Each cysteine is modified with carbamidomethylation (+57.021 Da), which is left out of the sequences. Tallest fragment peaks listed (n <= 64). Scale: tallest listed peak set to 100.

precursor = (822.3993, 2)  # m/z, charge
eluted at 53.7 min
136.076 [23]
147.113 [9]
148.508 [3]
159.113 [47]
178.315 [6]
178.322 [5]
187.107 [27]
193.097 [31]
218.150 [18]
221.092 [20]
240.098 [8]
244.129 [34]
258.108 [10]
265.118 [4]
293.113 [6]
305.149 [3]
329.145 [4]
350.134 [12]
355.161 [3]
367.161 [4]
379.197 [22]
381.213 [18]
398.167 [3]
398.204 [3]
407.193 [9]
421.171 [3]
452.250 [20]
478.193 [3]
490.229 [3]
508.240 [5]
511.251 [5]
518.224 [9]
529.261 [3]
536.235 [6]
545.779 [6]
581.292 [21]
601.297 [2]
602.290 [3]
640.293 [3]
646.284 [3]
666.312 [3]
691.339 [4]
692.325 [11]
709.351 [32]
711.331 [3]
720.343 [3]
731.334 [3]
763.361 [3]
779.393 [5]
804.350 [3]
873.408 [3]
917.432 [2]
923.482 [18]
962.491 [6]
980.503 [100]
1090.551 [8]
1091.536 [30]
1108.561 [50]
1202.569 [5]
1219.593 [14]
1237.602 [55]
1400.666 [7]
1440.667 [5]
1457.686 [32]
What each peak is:
mz,ion
147.113,y1 +K
218.150,y2 +A
381.213,y3 +Y
452.250,y4 +A
581.292,y5 +E
709.351,y6 +Q
923.482,y8 +TI
980.503,y9 +G
1108.561,y10 +Q
1237.602,y11 +E
1400.666,y12 +Y
1457.686,y13 +G
187.107,b2 +SV
244.129,b3 +G
407.193,b4 +Y
536.235,b5 +E
691.339,y6-H2O
692.325,y6-NH3
962.491,y9-H2O
1090.551,y10-H2O
1091.536,y10-NH3
545.779,y10-H2O^2
1219.593,y11-H2O
1440.667,y13-NH3
720.343,y13-H2O^2
518.224,b5-H2O
646.284,b6-H2O
804.350,b8-H2O
917.432,b9-H2O
159.113,a2
379.197,a4
508.240,a5
193.097,internal GY-CO
221.092,internal GY
240.098,internal EQ-H2O
258.108,internal EQ
265.118,internal YE-CO
293.113,internal YE
329.145,internal QEA
350.134,internal GYE
421.171,internal YEQ
478.193,internal GYEQ
136.076,imm. Y
Suggested sequence: SVGYEQGTIQEAYAK
Match confidence: confident
Modifications: none
Mass error: +0.1 ppm
Share of listed intensity explained: 91%
Order taken from the database: S1-V2, T8-I9

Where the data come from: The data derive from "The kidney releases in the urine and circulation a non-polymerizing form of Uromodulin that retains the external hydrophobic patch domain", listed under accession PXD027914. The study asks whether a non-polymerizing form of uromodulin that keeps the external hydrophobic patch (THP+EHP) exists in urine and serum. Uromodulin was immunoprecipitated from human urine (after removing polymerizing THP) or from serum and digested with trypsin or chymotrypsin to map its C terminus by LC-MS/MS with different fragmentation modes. The sample: organism: Homo sapiens; method: Orbitrap Fusion Lumos, trypsin digest, EThcD. The protein sample was treated with trypsin for digestion. The data were collected using HCD fragmentation.